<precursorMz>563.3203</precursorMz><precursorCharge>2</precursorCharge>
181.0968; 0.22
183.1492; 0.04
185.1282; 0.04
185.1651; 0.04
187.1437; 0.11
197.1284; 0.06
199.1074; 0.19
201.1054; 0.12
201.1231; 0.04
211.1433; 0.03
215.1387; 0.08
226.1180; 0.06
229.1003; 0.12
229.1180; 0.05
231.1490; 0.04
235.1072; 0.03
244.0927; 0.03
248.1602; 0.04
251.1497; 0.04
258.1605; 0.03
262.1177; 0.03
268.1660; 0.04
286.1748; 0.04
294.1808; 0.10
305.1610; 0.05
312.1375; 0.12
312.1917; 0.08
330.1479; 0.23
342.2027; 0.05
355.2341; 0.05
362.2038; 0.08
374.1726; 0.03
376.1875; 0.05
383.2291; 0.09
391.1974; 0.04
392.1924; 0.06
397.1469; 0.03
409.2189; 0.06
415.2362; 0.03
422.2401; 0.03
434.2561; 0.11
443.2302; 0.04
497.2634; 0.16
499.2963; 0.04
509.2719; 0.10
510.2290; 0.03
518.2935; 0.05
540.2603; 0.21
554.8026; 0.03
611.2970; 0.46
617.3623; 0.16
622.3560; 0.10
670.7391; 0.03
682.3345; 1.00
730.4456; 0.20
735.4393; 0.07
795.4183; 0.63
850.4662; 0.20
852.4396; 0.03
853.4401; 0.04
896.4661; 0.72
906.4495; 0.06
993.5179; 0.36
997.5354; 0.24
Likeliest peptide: KFDLLFNTK
Estimated confidence: high
Lower-ranked matches: none
Formula: C54H84N12O14
Share of listed intensity explained: 14%
Backbone bonds with an ion: 7 of 8
Protein match: Heptosyltransferase (CT0221, Q8KFV0)
Protein positions: 209-217
Species: Chlorobaculum tepidum
Marked peaks: 248.1602 [y2]; 362.2038 [y3]; 509.2719 [y4]; 622.3560 [y5]; 735.4393 [y6]; 850.4662 [y7]; 997.5354 [y8]; 391.1974 [b3]; 617.3623 [b5]; 258.1605 [b2-H2O]; 374.1726 [b3-NH3]; 554.8026 [p-NH3++]
Apparently also in the isolation window: MPTLAAMSFR/2 at m/z 562.78, with 229.1003 [b2]; 330.1479 [b3]; 409.2189 [y3]; 443.2302 [b4]; 540.2603 [y4]; 611.2970 [y5]; 682.3345 [y6]; 795.4183 [y7]; 896.4661 [y8]; 993.5179 [y9]

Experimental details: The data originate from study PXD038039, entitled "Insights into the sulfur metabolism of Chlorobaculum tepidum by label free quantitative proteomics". The analysed material came from Chlorobaculum tepidum TLS. Sample conditions: material: whole cell lysate; time: 20 hours post incubation. enzyme=trypsin. Note that fragmentation was by HCD.